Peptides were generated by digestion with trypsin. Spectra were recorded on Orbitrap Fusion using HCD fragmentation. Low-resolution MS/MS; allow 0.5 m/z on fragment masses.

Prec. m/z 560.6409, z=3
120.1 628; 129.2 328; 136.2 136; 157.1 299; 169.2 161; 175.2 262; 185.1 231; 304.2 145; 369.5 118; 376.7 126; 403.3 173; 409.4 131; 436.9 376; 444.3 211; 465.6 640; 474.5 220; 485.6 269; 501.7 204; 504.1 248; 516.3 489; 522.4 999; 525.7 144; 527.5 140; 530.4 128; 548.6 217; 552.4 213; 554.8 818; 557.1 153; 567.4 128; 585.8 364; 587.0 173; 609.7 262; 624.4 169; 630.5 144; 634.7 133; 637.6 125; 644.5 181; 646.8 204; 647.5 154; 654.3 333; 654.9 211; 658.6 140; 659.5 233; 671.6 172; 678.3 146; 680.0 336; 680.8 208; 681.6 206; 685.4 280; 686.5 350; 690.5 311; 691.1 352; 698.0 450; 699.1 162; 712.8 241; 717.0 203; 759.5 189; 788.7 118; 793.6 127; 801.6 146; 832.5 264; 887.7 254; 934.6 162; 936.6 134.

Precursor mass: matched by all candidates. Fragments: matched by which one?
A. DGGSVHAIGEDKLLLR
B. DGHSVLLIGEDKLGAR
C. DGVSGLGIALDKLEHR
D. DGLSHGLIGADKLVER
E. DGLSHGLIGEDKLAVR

Choice D, DGLSHGLIGADKLVER.

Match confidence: 99%
Annotation:
| m/z | ion |
|---|---|
| 157.1 | y1-18 |
| 175.2 | y1 |
| 304.2 | y2 |
| 403.3 | y3 |
| 436.9 | y12^3 |
| 444.3 | y8^2 |
| 465.6 | y13^3 |
| 516.3 | y4 |
| 522.4 | y15^3 |
| 554.8 | p-18^3 |
| 567.4 | b6 |
| 585.8 | y11^2 |
| 630.5 | b13-18^2 |
| 644.5 | y5 |
| 654.3 | y12^2 |
| 698.0 | y13^2 |
| 759.5 | y6 |
| 793.6 | b8 |
| 887.7 | y8 |